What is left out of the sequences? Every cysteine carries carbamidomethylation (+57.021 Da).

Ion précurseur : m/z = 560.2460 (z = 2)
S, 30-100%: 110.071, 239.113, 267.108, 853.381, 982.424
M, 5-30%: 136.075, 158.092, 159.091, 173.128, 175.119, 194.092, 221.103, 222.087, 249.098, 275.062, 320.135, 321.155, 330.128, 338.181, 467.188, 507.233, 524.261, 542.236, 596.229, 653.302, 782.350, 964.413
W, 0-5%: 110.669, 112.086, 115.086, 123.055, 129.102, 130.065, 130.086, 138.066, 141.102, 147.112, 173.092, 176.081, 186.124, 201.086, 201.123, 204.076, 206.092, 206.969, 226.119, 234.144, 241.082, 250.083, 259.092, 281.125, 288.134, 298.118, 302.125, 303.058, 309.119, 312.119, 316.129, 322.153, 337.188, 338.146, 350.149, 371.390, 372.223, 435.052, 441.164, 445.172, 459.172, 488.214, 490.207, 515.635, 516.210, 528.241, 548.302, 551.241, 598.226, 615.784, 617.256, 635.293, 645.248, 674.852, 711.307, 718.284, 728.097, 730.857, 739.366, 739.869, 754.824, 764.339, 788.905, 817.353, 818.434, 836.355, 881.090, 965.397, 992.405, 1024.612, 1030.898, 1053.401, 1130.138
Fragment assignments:
m/z 175.119: y1 +R
m/z 338.181: y2 +Y
m/z 524.261: y3 +W
m/z 653.302: y4 +E
m/z 782.350: y5 +E
m/z 853.381: y6 +A
m/z 982.424: y7 +E
m/z 267.108: b2 +HE
m/z 338.146: b3 +A
m/z 467.188: b4 +E
m/z 596.229: b5 +E
m/z 158.092: y1-NH3
m/z 321.155: y2-NH3
m/z 507.233: y3-NH3
m/z 635.293: y4-H2O
m/z 764.339: y5-H2O
m/z 836.355: y6-NH3
m/z 964.413: y7-H2O
m/z 965.397: y7-NH3
m/z 249.098: b2-H2O
m/z 320.135: b3-H2O
m/z 239.113: a2
m/z 551.241: prec-H2O²⁺
m/z 173.092: internal EA-CO
m/z 201.086: internal EA
m/z 241.082: internal EE-H2O
m/z 259.092: internal EE
m/z 288.134: internal EW-CO
m/z 298.118: internal EW-H2O
m/z 312.119: internal EAE-H2O
m/z 316.129: internal EW
m/z 322.153: internal WY-CO
m/z 330.128: internal EAE
m/z 350.149: internal WY
m/z 445.172: internal EEW
m/z 459.172: internal EAEE
m/z 516.210: internal AEEW
m/z 110.071: imm H
m/z 112.086: imm R-NH3
m/z 136.075: imm Y
m/z 159.091: imm W
Possible sequences:
1. HEAEEWYR: almost certain
Precursor error: -0.6 ppm | Matched intensity: 79% | Backbone bonds with an ion: 7 of 7 | Neutral mass: 1118.477 Da

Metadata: The sample analysed here came from Homo sapiens. Experimental condition: clinical group: histologically normal; time: adult; material: spinal cord; extract: basic reversed-phase peptide fractionation; method: basic reversed-phase fractionation, LTQ Orbitrap Elite; fraction: 18. For these spectra the fragmentation method was HCD.